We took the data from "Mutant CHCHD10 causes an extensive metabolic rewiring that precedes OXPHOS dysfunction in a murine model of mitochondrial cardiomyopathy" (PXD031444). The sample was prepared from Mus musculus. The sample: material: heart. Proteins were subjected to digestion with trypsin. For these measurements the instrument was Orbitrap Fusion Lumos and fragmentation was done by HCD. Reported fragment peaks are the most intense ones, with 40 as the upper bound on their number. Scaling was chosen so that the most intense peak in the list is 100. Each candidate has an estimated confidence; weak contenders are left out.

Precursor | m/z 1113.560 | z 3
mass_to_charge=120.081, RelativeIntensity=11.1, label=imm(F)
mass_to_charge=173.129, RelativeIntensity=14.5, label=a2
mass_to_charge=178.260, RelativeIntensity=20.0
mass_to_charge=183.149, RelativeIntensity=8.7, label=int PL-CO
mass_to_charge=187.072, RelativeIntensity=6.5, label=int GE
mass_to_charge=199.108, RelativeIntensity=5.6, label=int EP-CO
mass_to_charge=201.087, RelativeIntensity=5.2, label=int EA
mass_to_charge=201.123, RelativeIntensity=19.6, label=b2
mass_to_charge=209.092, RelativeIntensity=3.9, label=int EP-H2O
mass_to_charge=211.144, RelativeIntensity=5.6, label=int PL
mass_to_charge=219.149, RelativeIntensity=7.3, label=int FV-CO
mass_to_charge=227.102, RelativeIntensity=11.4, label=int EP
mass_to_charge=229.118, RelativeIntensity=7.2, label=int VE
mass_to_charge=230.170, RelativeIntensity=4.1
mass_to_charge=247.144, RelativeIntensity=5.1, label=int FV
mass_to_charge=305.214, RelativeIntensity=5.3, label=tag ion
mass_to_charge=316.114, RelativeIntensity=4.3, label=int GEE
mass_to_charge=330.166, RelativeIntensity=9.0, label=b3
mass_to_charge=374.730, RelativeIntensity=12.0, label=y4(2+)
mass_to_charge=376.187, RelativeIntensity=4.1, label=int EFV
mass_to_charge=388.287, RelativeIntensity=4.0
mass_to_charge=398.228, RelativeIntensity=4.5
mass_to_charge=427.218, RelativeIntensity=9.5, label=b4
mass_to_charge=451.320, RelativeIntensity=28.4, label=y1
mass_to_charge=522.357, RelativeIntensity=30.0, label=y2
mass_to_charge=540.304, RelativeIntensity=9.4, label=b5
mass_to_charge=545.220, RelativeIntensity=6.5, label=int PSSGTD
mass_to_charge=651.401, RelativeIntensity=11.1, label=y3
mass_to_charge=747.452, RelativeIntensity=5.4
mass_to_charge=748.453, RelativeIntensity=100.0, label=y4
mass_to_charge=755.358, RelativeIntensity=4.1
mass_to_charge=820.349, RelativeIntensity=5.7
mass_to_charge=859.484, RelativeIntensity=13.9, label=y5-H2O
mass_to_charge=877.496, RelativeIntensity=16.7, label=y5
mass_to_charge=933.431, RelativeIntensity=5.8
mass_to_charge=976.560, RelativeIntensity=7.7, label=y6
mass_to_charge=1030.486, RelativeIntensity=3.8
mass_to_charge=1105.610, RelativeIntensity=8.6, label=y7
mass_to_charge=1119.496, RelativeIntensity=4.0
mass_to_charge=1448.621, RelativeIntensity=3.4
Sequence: SLEPLPSSGTDFGALGEEAEFVEVEPEAK(+304.21)
Estimated probability: 90%
Mods: a TMTpro tag on K29
Elemental formula: C142[13C]7H229N31[15N]2O53
Calculated mass: 3337.6414 Da
Cleavages seen: 11 of 28
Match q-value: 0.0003
Source protein: Sorting and assembly machinery component 50 homolog (Samm50, Q8BGH2)
Residues: 8-36
Order taken from the database: S1-L2, P6-V22